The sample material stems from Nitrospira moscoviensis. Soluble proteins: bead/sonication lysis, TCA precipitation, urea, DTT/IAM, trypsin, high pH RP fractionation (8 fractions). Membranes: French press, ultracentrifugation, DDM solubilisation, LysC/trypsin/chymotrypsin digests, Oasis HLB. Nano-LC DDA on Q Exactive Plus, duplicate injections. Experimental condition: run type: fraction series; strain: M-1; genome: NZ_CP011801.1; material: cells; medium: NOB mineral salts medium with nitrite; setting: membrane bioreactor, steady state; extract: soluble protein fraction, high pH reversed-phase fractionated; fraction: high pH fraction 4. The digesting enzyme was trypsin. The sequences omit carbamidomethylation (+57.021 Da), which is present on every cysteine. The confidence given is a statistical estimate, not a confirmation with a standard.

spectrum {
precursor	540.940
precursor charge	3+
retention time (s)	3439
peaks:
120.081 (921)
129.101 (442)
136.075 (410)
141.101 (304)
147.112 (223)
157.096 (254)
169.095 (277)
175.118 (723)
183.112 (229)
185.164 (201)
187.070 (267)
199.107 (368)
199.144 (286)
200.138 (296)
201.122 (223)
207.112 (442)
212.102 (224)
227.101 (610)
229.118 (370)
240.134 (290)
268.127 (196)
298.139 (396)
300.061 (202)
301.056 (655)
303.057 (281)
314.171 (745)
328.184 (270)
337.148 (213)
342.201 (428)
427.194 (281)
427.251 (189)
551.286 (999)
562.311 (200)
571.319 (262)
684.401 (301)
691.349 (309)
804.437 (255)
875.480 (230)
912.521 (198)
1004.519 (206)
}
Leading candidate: EGVSFPEALEVCRK, probability 0.99
Mods: only the fixed ones
Calculated mass: 1619.7977 Da
Intensity explained: 41%
Bonds covered: 8 of 13
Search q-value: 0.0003
Source protein: Elongation factor G (fusA, A0A0K2GC98)
Location: 139-152
Taxon: Nitrospira moscoviensis
Stretches of unproven order: E1-G2, V3-F5, V11-R13
Ions assigned: F immonium (120.08), y1-18 (129.10), y1 (147.11), b2 (187.07), b3-18 (268.13), internal-PEA (298.14), internal-EAL (314.17), internal-LEV (342.20), y9^2+ (551.29), y4 (562.31), y5 (691.35), y6 (804.44), y7 (875.48), y8 (1004.52)